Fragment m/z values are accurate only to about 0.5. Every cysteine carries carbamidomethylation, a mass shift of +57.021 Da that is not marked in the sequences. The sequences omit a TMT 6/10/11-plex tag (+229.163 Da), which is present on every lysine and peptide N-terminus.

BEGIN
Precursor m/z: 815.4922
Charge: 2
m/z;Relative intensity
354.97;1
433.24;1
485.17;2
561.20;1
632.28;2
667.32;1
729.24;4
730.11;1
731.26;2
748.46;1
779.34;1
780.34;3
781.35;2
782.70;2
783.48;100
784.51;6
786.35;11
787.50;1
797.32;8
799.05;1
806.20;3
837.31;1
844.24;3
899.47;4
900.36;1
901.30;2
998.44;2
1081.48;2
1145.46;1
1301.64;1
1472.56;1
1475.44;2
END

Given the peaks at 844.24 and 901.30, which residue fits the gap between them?
The gap equals 57.06 and corresponds to glycine (G), which has a residue mass of 57.02.

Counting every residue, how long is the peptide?
Peptide length = 13 residues.

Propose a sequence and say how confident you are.
VGVM[+15.9949]VLGPAGAGK
Confidence: near certain, 99%

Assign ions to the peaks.
561.20: y4
729.24: y6
786.35: y7
899.47: y8
485.17: b3
731.26: b5
844.24: b6
901.30: b7
806.20: precursor-H2O++
730.11: y6 iso1
787.50: y7 iso1
900.36: y8 iso1

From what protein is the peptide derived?
GPN-loop GTPase 3 (GPN3, Q06543), residues 4 to 16.